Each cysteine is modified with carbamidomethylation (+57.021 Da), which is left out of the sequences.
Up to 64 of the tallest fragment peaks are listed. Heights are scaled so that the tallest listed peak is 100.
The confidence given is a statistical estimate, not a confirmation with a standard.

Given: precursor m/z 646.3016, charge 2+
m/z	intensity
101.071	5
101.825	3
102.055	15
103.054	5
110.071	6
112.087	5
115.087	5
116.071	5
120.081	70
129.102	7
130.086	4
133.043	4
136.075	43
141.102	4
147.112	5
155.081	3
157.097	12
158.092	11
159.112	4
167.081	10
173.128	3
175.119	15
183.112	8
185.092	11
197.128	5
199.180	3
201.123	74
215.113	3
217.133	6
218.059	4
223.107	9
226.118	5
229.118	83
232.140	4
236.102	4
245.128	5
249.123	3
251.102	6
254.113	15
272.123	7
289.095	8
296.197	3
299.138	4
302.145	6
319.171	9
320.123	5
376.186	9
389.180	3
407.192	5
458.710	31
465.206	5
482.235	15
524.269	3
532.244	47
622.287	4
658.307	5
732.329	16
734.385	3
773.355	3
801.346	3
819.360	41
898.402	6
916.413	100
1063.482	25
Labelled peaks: 175.119 y_1+ +R | 232.140 y_2+ +G | 319.171 y_3+ +S | 482.235 y_4+ +Y | 732.329 y_6+ +SY | 819.360 y_7+ +S | 916.413 y_8+ +P | 458.710 y_8++ | 1063.482 y_9+ +F | 532.244 y_9++ | 229.118 b_2+ +VE | 376.186 b_3+ +F | 158.092 y_1-NH3+ | 215.113 y_2-NH3+ | 302.145 y_3-NH3+ | 465.206 y_4-NH3+ | 801.346 y_7-H2O+ | 898.402 y_8-H2O+ | 201.123 a_2+ | 157.097 internal-PS-CO | 167.081 internal-PS-H2O | 185.092 internal-PS | 217.133 internal-FP-CO | 223.107 internal-SY-CO | 245.128 internal-FP | 251.102 internal-SY | 254.113 internal-PSS-H2O | 272.123 internal-PSS | 102.055 immonium E | 112.087 immonium R-NH3 | 120.081 immonium F | 136.075 immonium Y
Best candidate: VEFPSSYYSGR
Reliability: high, 99%
Modifications: none; Monoisotopic mass: 1290.5881 Da; Precursor mass error: +0.4 ppm; Share of listed intensity explained: 83%; Bonds covered: 8 of 10; Protein: Signal peptidase complex subunit 3 (bma-spcs-3, A0A0K0J036); Location: 168-178; Protein's organism: Brugia malayi; Observed mass: 1290.589 Da; Stretches of unproven order: V1-E2, S6-Y7

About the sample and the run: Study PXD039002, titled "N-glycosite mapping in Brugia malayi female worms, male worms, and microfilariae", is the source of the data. The sample under study is from Brugia malayi. Digestion was done with trypsin. Instrument = Q Exactive; fragmentation = HCD.